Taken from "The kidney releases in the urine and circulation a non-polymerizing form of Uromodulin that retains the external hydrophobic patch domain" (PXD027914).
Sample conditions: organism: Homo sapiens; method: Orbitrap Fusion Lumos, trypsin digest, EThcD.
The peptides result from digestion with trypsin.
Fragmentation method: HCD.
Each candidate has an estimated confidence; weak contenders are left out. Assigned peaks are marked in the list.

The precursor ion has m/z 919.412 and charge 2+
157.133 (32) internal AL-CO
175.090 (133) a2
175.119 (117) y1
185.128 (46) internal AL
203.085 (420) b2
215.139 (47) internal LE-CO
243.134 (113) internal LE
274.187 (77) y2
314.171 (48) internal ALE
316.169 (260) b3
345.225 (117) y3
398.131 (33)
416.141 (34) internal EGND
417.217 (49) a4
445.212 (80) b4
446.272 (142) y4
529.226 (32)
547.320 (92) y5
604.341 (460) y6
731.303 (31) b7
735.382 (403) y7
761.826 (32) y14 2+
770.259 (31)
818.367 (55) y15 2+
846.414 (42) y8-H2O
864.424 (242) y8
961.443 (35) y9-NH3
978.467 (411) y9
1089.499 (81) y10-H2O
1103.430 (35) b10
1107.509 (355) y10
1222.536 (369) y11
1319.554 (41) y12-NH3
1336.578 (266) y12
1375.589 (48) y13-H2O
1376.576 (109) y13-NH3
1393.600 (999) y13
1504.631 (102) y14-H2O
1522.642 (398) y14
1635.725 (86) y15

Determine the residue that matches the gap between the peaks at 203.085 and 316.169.
Delta = 113.084; match: leucine or isoleucine (L/I) (residue mass 113.084).

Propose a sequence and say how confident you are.
MALEGNDENEMGTTAVR (confidence 90%)